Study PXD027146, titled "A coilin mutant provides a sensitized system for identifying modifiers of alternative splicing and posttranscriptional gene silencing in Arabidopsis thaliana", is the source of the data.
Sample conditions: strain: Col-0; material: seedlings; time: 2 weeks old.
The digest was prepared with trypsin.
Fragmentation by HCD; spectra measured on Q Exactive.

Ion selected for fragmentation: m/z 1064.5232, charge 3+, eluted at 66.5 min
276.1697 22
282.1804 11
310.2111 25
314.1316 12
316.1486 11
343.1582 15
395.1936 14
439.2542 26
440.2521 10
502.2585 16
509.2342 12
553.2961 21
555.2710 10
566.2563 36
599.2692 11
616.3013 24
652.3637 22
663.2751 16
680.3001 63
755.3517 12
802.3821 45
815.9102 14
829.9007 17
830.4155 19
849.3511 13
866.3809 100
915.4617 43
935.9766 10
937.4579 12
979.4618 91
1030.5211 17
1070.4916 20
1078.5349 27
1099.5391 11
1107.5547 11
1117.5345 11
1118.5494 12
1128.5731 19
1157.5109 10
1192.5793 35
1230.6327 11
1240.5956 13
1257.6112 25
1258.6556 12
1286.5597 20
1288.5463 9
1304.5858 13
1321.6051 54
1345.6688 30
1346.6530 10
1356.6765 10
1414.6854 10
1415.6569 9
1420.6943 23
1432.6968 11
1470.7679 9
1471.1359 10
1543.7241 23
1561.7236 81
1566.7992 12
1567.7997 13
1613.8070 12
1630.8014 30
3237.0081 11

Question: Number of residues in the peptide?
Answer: Residue count: 29.

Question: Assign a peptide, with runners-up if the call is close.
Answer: FKPLAGTDEASLDSEPLVENVLWNGNM[Oxidation]TK
Confidence in the match: 99%

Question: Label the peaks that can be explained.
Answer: 395.1936 -> y_3, 509.2342 -> y_4, 566.2563 -> y_5, 680.3001 -> y_6, 866.3809 -> y_7, 979.4618 -> y_8, 1078.5349 -> y_9, 1192.5793 -> y_10, 1321.6051 -> y_11, 1420.6943 -> y_12, 1630.8014 -> y_14, 815.9102 -> y_14²⁺, 276.1697 -> b_2, 1030.5211 -> b_10, 1117.5345 -> b_11, 1230.6327 -> b_12, 1345.6688 -> b_13, 1432.6968 -> b_14, 1561.7236 -> b_15, 829.9007 -> b_16²⁺, 935.9766 -> b_18²⁺, 502.2585 -> y_5-CH4SO, 616.3013 -> y_6-CH4SO, 663.2751 -> y_6-NH3, 802.3821 -> y_7-CH4SO, 849.3511 -> y_7-NH3, 915.4617 -> y_8-CH4SO, 1128.5731 -> y_10-CH4SO, 1257.6112 -> y_11-CH4SO, 1304.5858 -> y_11-NH3, 1613.8070 -> y_14-NH3, 1099.5391 -> b_11-H2O, 1414.6854 -> b_14-H2O, 1415.6569 -> b_14-NH3, 1543.7241 -> b_15-H2O, 282.1804 -> internal-PLA, 310.2111 -> internal-PLV, 314.1316 -> internal-SEP, 316.1486 -> internal-SLD, 343.1582 -> internal-VEN, 439.2542 -> internal-EPLV, 440.2521 -> internal-PLAGT, 553.2961 -> internal-PLVEN, 652.3637 -> internal-PLVENV

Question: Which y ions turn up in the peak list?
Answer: y3, y4, y5, y6, y7, y8, y9, y10, y11, y12 and y14.

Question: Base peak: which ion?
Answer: Assignment for m/z 866.3809: y_7, i.e. the last 7 residues (WNGNMTK), charge 1+.

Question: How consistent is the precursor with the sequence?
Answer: With a calculated m/z of 1064.5237, the error comes to -0.5 ppm.